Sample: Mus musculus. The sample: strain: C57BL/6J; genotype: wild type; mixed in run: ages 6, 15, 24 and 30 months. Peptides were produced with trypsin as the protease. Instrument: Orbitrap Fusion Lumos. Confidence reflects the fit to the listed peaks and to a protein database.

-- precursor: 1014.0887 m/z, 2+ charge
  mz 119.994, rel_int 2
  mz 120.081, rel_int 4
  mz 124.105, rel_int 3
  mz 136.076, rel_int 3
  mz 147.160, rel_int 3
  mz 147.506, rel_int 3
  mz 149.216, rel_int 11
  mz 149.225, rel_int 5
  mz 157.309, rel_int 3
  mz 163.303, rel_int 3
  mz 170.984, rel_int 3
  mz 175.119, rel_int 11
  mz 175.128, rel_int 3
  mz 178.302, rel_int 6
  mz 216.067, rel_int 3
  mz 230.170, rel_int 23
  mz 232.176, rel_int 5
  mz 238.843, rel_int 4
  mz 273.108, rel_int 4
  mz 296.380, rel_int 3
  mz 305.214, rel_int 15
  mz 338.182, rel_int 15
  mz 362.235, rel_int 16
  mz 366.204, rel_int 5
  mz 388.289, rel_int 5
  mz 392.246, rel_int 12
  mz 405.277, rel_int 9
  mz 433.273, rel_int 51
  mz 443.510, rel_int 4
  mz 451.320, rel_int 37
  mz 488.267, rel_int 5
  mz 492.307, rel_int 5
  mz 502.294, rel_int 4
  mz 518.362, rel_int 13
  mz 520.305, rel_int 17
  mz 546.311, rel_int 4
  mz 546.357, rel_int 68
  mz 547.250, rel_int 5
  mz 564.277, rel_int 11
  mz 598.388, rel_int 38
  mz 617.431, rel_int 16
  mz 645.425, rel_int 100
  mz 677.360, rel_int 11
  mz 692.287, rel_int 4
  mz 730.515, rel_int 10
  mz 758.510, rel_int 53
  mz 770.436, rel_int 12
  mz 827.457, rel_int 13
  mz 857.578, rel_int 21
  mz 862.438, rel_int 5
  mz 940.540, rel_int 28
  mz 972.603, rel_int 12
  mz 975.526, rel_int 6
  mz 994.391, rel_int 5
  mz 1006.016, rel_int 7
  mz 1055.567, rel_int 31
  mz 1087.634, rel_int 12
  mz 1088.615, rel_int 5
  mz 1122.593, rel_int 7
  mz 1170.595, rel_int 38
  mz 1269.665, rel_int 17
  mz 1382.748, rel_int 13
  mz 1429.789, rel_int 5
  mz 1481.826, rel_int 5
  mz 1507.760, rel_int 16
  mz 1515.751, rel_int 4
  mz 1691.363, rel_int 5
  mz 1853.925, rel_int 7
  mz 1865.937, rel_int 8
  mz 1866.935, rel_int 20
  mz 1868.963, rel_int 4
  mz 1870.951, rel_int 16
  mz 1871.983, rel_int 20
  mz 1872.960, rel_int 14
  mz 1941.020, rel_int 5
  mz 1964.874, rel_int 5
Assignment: (tmtpro)-GALVIVN(deam)DLGGDFK(tmtpro)
Posterior probability: 0.99
PTMs: a TMTpro tag on the N-terminus, deamidation on N7 and a TMTpro tag on K14; Monoisotopic mass: 2026.1596 Da; Precursor mass error: +1.6 ppm; Explained intensity: 63%; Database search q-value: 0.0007; From protein: Peroxisomal multifunctional enzyme type 2 (Hsd17b4, P51660)
Peak assignments:
120.081,F immonium
305.214,tag ion
362.235,b1
405.277,a2
433.273,b2
451.320,y1
518.362,a3
546.357,b3
598.388,y2
617.431,a4
645.425,b4
730.515,a5
758.510,b5
770.436,y4
827.457,y5
857.578,b6
940.540,y6
972.603,b7
1055.567,y7
1087.634,b8
1170.595,y8
1269.665,y9
1382.748,y10
1429.789,b12
1481.826,y11